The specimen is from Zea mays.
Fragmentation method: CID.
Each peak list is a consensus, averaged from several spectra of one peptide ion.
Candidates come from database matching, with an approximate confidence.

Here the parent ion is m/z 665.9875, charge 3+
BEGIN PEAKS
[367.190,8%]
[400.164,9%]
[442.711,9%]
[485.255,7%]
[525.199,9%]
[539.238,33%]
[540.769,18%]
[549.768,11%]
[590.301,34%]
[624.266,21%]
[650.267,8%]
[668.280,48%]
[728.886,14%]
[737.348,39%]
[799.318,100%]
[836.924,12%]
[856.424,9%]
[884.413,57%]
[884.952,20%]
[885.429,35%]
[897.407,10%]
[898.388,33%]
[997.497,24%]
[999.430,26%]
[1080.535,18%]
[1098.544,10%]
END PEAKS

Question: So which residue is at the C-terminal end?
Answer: Lysine, written K.

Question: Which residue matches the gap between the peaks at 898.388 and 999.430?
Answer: The distance between the peaks is 101.042, which fits the residue mass of threonine (T), 101.048.

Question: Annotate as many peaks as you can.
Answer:
y7	799.318
b8	884.413
y6	668.280
b7	737.348
b8 M+1	885.429
b11-H2O++	590.301
y5	539.238
y8	898.388
y9	999.430
b9	997.497
b6	624.266
b10-H2O++	540.769
b10-H2O	1080.535
b10	1098.544
b5	525.199
a8	856.424
y7++	400.164
b8++	442.711
y3	367.190
y6-H2O	650.267

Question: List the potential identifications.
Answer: ADNSHVLFITVMEGDYGK (confidence 99%)

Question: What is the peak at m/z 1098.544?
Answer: m/z 1098.544 represents b10, namely the first 10 residues (ADNSHVLFIT), charge 1+.

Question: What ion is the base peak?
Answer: Ion y7 is the peak at m/z 799.318: the last 7 residues (MEGDYGK), charge 1+.

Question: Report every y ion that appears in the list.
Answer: y3, y5, y6, y7, y8 and y9.